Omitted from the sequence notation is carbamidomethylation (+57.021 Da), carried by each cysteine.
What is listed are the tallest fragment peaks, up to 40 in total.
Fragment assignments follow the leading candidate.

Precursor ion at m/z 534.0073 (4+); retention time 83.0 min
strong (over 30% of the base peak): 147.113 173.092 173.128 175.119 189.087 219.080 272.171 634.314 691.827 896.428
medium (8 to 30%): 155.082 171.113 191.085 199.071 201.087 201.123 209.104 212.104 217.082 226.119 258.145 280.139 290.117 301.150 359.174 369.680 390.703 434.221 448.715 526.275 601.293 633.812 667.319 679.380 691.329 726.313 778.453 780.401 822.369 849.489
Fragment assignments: y1 +K 147.11, y6 780.40, y6++ 390.70, b2 +AH 209.10, b3 +A 280.14, b7 667.32, b8++ +A 369.68, y2-NH3 258.15
Top hit: AHAASTQAAAATDDAPNFFQK
Est. probability: 85%
Other possibilities: none in contention
Modifications: none
Explained intensity: 16%
Bonds covered: 6 of 20
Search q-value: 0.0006

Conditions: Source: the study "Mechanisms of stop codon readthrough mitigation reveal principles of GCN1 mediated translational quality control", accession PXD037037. Species listed for the study: Caenorhabditis elegans and Homo sapiens. Proteolytic enzyme: trypsin. Instrument used: Q Exactive HF. Fragmentation used: HCD.